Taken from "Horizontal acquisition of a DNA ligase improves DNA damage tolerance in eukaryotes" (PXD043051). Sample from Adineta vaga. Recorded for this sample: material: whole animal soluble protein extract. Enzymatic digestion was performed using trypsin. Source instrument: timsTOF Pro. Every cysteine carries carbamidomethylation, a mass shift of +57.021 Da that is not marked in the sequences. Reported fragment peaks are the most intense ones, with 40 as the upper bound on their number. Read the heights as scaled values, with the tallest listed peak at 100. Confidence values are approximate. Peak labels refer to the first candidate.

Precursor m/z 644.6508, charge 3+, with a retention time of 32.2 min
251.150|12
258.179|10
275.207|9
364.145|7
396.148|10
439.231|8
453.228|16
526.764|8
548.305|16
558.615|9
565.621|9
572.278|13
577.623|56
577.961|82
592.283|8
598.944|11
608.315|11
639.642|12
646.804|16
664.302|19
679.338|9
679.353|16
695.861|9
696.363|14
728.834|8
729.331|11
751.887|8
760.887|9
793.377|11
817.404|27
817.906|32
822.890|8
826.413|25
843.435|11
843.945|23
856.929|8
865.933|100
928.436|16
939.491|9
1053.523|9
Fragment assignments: 258.179 is y2-NH3; 275.207 is y2; 396.148 is b4-NH3; 548.305 is y5; 577.623 is y15+++; 577.961 is y15+++ iso1; 664.302 is internal PNESVH; 679.338 is y6; 695.861 is y12++; 696.363 is y12++ iso1; 817.404 is y14++; 817.906 is y14++ iso1; 826.413 is y7; 856.929 is y15-H2O++; 865.933 is y15++; 939.491 is y8
Assignment: SNPNESVHQLFMDGTKK (0.99)
Mods: none; Bonds covered: 8 of 16; Observed mass: 1930.931 Da; Order taken from the database: S1-N2, N4-E5, S6-Q9, D13-T15